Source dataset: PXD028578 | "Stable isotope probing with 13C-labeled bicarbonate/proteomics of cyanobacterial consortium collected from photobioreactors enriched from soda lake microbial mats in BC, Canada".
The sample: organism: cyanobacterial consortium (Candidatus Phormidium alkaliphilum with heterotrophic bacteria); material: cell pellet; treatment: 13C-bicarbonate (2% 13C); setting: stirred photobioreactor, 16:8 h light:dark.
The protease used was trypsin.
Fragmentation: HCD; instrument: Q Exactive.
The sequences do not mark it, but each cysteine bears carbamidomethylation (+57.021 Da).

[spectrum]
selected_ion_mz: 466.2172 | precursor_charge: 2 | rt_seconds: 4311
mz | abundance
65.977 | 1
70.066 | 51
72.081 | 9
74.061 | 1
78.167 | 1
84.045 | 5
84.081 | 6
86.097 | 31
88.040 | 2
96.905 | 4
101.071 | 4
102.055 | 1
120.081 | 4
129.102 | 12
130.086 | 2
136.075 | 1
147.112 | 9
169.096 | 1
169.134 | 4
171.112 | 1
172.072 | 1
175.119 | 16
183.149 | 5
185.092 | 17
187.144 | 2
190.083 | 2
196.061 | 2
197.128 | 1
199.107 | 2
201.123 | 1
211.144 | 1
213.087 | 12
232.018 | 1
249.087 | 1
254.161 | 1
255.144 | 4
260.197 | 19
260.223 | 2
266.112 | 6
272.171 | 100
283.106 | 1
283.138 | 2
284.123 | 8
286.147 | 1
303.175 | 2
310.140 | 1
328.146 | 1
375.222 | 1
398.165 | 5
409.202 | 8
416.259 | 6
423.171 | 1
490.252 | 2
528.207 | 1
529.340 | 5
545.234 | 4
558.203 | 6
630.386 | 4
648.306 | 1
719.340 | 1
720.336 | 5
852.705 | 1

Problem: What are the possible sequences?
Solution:
1) DPANFDPR, 0.99

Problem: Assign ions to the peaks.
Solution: 175.119 -> y1, 272.171 -> y2, 648.306 -> y5, 719.340 -> y6, 213.087 -> b2, 284.123 -> b3, 398.165 -> b4, 545.234 -> b5, 254.161 -> y2-H2O, 255.144 -> y2-NH3, 266.112 -> b3-H2O, 528.207 -> b5-NH3, 88.040 -> a1, 185.092 -> a2, 169.096 -> internal PA, 283.138 -> internal PAN, 70.066 -> Imm-P, 120.081 -> Imm-F